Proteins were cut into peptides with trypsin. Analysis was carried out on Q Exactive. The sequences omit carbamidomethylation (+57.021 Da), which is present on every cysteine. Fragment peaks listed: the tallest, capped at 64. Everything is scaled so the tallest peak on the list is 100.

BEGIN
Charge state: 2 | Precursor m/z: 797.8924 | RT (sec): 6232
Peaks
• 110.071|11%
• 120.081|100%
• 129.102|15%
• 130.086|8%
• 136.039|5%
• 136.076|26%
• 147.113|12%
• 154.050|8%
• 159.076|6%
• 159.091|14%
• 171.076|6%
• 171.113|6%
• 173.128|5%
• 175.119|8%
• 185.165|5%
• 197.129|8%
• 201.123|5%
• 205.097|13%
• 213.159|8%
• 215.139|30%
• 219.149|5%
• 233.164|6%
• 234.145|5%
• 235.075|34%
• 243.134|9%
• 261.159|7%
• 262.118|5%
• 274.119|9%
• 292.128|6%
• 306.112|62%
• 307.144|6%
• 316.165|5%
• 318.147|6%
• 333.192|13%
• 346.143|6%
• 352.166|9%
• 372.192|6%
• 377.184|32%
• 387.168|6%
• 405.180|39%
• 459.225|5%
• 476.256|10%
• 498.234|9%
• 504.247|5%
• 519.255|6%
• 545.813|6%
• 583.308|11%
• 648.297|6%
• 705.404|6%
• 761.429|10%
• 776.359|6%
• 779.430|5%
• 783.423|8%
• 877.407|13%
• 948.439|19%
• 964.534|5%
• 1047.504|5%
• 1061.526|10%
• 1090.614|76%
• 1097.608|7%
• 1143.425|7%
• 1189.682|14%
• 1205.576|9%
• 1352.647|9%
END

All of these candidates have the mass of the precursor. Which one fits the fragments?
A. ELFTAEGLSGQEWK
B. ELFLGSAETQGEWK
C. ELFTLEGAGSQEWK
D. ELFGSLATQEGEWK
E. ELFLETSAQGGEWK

D: ELFGSLATQEGEWK. The matched b and y ions number 5 for A, 8 for B, 5 for C, 11 for D and 6 for E.

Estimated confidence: 99%
Peak assignments: 120.081 = immonium F, 129.102 = y1-H2O, 130.086 = y1-NH3, 147.113 = y1, 159.091 = immonium W, 215.139 = a2, 243.134 = b2, 274.119 = internal FGS-H2O, 292.128 = internal FGS, 316.165 = y2-NH3, 333.192 = y2, 372.192 = b3-H2O, 519.255 = y4, 648.297 = y5, 776.359 = y6, 877.407 = y7, 948.439 = y8, 1061.526 = y9, 1205.576 = y11, 1352.647 = y12
Another precursor seems to contribute: SM(+15.99)AVVPPISLSTTFK/2 at m/z 797.43, with 235.075 = b2, 306.112 = b3, 405.180 = b4, 504.247 = b5, 583.308 = y5, 783.423 = y7, 1090.614 = y10, 1189.682 = y11